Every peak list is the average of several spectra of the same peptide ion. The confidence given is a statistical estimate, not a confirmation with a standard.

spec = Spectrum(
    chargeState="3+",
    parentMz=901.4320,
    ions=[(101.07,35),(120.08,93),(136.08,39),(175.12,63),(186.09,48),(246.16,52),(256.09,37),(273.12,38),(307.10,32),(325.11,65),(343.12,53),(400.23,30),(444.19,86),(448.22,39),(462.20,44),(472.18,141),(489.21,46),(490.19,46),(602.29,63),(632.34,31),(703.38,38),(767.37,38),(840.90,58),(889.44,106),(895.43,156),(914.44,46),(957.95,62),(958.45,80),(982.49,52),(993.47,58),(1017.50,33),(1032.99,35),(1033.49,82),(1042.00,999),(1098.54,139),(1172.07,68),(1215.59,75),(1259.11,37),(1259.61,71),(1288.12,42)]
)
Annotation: 101.07: a1, 120.08: imm F, 175.12: y1, 186.09: b2, 256.09: b3-17, 273.12: b3, 343.12: b4-17, 400.23: y3, 444.19: int(PVSC[Carbamidomethyl]), 489.21: b5-18, 490.19: b5-17, 602.29: b6-18, 767.37: y13^2, 840.90: y14^2, 895.43: precursor-18^3, 914.44: y15^2, 957.95: y16^2, 958.45: y16^2 13C, 982.49: y8-17, 993.47: y17^2, 1032.99: y18-18^2, 1033.49: y18-17^2, 1042.00: y18^2, 1098.54: y19^2, 1172.07: y20^2, 1215.59: y21^2, 1259.11: y22^2, 1259.61: y22^2 13C
First choice: QGSSFLPASFFSSSC[Carbamidomethyl]LPVSC[Carbamidomethyl]RPQR
Match confidence: near certain, 99%
Other contenders: -
Molecular formula: C117H180N34O36S2
Bond coverage: 12 of 23
Source protein: Keratin-associated protein 26-1 (KRTAP26-1, Q6PEX3)
Protein positions: 93-116
Residues whose order the peaks leave open: Q1-G2, S12-R21, P22-Q23

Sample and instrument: Organism of origin: Homo sapiens. Fragmentation type: HCD.